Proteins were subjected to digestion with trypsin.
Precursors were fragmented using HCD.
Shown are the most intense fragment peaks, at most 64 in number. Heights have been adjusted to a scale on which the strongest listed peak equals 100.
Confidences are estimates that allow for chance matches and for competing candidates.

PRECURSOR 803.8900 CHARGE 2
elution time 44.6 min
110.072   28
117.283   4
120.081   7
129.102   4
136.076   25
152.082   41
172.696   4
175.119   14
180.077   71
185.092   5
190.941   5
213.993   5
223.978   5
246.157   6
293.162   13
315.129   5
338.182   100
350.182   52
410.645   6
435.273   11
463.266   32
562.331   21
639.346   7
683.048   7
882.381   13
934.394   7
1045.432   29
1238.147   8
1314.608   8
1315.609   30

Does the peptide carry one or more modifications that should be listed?
Yes. Present: acetylation on the N-terminus.

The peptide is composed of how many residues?
It has 14 residues.

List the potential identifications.
[+42.0106]-HIGLVYSGMGPDYR
Estimated confidence: very high

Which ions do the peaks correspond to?
110.072	H immonium
136.076	Y immonium
152.082	a1
175.119	y1
180.077	b1
293.162	b2
338.182	y2
350.182	b3
435.273	a4
463.266	b4
562.331	b5
882.381	y8
1045.432	y9
1314.608	y12

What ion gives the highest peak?
You are looking at y2 at m/z 338.182, which corresponds to the last 2 residues (YR), charge 1+.

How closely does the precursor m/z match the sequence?
Theoretical m/z 803.8878; mass error +2.8 ppm.

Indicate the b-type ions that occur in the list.
b1, b2, b3, b4 and b5.

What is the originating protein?
Proteasome subunit alpha type-2 (PSMA2, P25787), residues 71 to 84.